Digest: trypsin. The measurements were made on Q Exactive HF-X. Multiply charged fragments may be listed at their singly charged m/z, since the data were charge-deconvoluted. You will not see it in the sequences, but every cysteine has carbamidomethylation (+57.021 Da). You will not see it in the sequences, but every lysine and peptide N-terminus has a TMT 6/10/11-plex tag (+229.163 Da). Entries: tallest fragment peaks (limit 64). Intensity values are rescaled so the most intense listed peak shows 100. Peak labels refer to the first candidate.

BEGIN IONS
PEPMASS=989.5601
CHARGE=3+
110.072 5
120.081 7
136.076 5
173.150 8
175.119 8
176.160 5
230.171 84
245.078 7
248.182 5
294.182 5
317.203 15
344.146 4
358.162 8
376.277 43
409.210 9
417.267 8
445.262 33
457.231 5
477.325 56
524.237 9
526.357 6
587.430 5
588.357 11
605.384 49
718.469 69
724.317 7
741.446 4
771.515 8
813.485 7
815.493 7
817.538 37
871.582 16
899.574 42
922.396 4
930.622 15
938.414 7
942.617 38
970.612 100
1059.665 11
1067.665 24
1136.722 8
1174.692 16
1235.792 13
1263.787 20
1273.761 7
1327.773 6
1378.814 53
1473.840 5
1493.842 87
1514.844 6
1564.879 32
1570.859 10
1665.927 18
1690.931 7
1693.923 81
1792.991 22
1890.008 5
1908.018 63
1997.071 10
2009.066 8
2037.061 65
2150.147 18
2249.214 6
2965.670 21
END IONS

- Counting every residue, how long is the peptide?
  Residues: 21.

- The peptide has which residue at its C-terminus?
  Lysine, i.e. K.

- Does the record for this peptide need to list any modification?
  No, nothing to report.

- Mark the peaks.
  y1 at 376.28, y2 at 477.33, y3 at 605.38, y4 at 718.47, y5 at 817.54, y6 at 930.62, y7 at 1059.67, y8 at 1174.69, y9 at 1273.76, y11 at 1473.84, y16 at 1997.07, b1 at 317.20, b2 at 445.26, b4 at 899.57, b5 at 970.61, b6 at 1067.67, b8 at 1263.79, b9 at 1378.81, b10 at 1493.84, b11 at 1564.88, b12 at 1693.92, b13 at 1792.99, b14 at 1908.02, b15 at 2037.06, b16 at 2150.15, b17 at 2249.21, y3-NH3 at 588.36, y12-H2O at 1570.86, b14-H2O at 1890.01, a2 at 417.27, a4 at 871.58, a5 at 942.62, a8 at 1235.79, a12 at 1665.93, a15 at 2009.07, DE internal at 245.08, PPV internal at 294.18, EVD internal at 344.15, DEL internal at 358.16, PPVD internal at 409.21, VDEL internal at 457.23, PPVDD internal at 524.24, PKA internal at 526.36, cleaved tag at 230.17

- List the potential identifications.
  SQPKAPPVDDAEVDELVLQTK
Confidence in the match: 0.99

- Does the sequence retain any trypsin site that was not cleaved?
  After K4; 1 in total.

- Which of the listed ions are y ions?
  y1, y2, y3, y4, y5, y6, y7, y8, y9, y11 and y16.

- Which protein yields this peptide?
  Tyrosine-protein kinase BAZ1B (BAZ1B, Q9UIG0), residues 1315 to 1335.